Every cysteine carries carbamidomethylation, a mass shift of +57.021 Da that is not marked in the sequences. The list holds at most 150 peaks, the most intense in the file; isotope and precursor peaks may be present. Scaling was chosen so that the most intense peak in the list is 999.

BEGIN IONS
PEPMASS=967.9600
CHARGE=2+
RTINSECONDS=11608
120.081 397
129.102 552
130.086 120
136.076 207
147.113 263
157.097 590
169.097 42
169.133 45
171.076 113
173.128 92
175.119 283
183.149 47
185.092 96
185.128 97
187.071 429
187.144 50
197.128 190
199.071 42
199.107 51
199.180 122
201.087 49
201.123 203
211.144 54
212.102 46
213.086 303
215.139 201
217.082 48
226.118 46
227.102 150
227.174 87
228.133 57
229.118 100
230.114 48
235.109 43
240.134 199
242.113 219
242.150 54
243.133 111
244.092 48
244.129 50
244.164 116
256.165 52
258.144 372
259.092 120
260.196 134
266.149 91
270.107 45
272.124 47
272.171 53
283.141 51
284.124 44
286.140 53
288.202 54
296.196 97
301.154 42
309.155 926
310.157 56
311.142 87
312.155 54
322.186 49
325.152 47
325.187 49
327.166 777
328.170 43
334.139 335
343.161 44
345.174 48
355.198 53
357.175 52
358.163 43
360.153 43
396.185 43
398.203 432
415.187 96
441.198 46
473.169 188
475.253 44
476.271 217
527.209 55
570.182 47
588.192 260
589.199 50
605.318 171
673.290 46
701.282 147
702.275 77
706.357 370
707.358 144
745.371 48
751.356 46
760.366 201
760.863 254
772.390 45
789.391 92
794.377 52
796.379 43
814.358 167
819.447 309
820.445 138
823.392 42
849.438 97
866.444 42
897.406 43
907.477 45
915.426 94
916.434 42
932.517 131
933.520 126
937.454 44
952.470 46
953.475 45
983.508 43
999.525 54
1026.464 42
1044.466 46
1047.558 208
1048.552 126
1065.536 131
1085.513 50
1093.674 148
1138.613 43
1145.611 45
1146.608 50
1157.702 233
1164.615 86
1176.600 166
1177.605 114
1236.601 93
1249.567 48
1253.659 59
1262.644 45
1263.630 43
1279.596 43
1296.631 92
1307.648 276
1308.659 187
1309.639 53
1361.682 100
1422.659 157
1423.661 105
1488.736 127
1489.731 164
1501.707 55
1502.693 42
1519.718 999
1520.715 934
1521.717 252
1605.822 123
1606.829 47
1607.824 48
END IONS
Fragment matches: 1519.72 [y13] | 1520.72 [y13 isotope] | 327.17 [b3-H2O] | 157.10 [b1] | 129.10 [a1] | 398.20 [b4-H2O] | 258.14 [b2] | 706.36 [y6] | 819.45 [y7] | 213.09 [int. PD] | 1307.65 [y11] | 147.11 [y1] | 760.86 [y13++ isotope] | 1521.72 [y13 2nd isotope] | 476.27 [y4] | 1047.56 [y9] | 201.12 [int. DI-CO] | 215.14 [int. LT] | 760.37 [y13++] | 240.13 [b2-H2O] | 197.13 [int. LT-H2O] | 473.17 [int. PDME] | 1308.66 [y11 isotope] | 605.32 [y5] | 1176.60 [y10] | 1422.66 [y12] | 701.28 [int. PDMEDI] | 707.36 [y6 isotope] | 820.45 [y7 isotope] | 260.20 [y2] | 932.52 [y8] | 933.52 [y8 isotope] | 199.18 [int. IL-CO] | 130.09 [y1-NH3] | 1177.61 [y10 isotope] | 243.13 [int. EI] | 1423.66 [y12 isotope] | 229.12 [int. DI] | 185.09 [int. PD-CO] | 227.17 [int. IL] | 1501.71 [y13-H2O] | 357.18 [int. TSAP] | 187.14 [int. LT-CO] | 217.08 [int. ES] | 345.17 [b3] | 751.36 [y13-H2O++] | 284.12 [int. APD] | 358.16 [int. EDI] | 328.17 [b3-H2O isotope] | 199.07 [int. ES-H2O] | 169.10 [int. AP]
Proposed peptide: [Carbamyl]-ITSAPDMEDILTESEIK
How sure: 0.99
Modified residues: carbamylation on the N-terminus; Chemical formula: C81H135N19O33S; Calculated mass: 1933.9190 Da; Explained intensity: 55%; Precursor neutral mass: 1933.905 Da; Residues the ladder does not order: S14-E15

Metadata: Species of origin: Homo sapiens. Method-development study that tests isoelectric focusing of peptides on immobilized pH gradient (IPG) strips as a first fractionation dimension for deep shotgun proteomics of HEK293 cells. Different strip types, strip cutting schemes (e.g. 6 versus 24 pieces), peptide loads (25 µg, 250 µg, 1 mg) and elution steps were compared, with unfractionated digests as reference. Experimental condition: run type: fraction series; strain: HEK293; material: cells; dose: 250 µg peptide; fraction: 01. The enzyme used for digestion was trypsin. Fragmentation technique: HCD.